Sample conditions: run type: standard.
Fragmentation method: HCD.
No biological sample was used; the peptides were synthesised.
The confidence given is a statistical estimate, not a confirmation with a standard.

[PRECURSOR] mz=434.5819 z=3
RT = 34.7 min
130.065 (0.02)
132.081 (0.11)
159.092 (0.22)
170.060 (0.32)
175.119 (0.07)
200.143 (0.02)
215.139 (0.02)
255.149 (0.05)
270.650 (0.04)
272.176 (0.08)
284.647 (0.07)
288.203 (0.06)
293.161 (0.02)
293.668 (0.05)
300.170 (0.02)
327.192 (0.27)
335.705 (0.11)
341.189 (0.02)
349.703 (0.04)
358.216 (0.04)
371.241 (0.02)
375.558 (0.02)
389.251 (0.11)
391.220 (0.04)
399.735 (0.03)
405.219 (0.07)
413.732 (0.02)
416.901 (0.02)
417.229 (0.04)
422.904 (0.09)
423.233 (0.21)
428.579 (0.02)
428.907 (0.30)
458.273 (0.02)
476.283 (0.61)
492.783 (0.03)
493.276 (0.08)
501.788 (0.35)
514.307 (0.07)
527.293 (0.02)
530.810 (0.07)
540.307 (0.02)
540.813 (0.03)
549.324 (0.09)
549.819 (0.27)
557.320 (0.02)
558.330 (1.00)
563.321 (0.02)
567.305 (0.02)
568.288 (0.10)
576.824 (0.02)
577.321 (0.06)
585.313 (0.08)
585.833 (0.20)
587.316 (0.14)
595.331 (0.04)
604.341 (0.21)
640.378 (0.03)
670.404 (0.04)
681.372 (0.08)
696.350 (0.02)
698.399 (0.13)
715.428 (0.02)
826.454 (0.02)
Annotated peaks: 175.119 is y1, 288.203 is y2, 389.251 is y3, 476.283 is y4, 604.341 is y5, 501.788 is y8²⁺, 558.330 is y9²⁺, 300.170 is b2, 585.313 is b4, 293.161 is b4²⁺, 698.399 is b5, 349.703 is b5²⁺, 826.454 is b6, 413.732 is b6²⁺, 371.241 is y3-H2O, 458.273 is y4-H2O, 587.316 is y5-NH3, 293.668 is y5-H2O²⁺, 492.783 is y8-H2O²⁺, 493.276 is y8-NH3²⁺, 549.324 is y9-H2O²⁺, 549.819 is y9-NH3²⁺, 567.305 is b4-H2O, 568.288 is b4-NH3, 284.647 is b4-NH3²⁺, 681.372 is b5-NH3, 341.189 is b5-NH3²⁺, 405.219 is b6-NH3²⁺, 272.176 is a2, 557.320 is a4, 670.404 is a5, 428.579 is precursor-H2O³⁺, 428.907 is precursor-NH3³⁺, 215.139 is internal TL, 527.293 is internal REIQ, 159.092 is Imm-W
Sequence: WLREIQSTLR
Assignment confidence: firm
Chemical formula: C58H96N18O16
Error: -1.0 ppm
Explained intensity: 69%
Bond coverage: 8 of 9
Neutral mass: 1300.724 Da